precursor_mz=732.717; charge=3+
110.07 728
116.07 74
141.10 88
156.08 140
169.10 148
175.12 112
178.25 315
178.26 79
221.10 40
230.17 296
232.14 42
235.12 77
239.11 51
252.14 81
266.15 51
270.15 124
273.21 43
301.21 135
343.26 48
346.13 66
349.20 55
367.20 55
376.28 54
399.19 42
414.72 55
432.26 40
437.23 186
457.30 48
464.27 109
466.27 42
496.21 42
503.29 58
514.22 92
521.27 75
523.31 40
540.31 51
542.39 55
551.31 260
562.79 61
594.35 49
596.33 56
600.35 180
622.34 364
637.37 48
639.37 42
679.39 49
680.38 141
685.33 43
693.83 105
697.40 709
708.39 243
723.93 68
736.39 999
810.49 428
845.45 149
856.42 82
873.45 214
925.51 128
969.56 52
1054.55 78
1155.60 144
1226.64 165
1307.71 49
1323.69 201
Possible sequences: {"[+229.1629]-AYSANHPATEDLPPATVGR": "high"}
Modifications: a TMT 6/10/11-plex tag on the N-terminus
Chemical formula: C93[13C]4H151N26[15N]O31
Calculated monoisotopic mass: 2195.1174 Da
Backbone bonds with an ion: 17 of 18
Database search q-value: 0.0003
Interpreted peaks: 110.07 Imm-H | 141.10 int. PA-CO | 169.10 int. PA | 175.12 y1 | 230.17 cleaved tag | 232.14 y2 | 235.12 int. HP | 252.14 int. PAT-H2O | 266.15 int. PPA | 270.15 int. PAT | 273.21 a1 | 301.21 b1 | 346.13 int. TED | 349.20 y7^2 | 367.20 int. PPAT | 399.19 int. PATE | 432.26 y4 | 437.23 b6^2 | 464.27 b2 | 466.27 int. PPATV | 503.29 y5 | 514.22 int. PATED | 521.27 b8^2 | 523.31 a3 | 551.31 b3 | 562.79 b9-H2O^2 | 594.35 a4 | 600.35 y6 | 622.34 b4 | 679.39 y7-H2O | 680.38 y7-NH3 | 693.83 b11^2 | 697.40 y7 | 708.39 a5 | 736.39 b5 | 810.49 y8 | 845.45 a6 | 856.42 b6-NH3 | 873.45 b6 | 925.51 y9 | 1054.55 y10 | 1155.60 y11 | 1226.64 y12 | 1323.69 y13

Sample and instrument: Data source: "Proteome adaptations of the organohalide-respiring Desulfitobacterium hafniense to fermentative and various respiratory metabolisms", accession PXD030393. Sample from Desulfitobacterium hafniense DCB-2. Conditions of this sample: strain: DCB-2; material: cells; extract: OFF-Gel peptide fraction; fraction: 05. The digestion used trypsin. The instrument was Orbitrap Fusion Lumos, and the fragmentation method was HCD.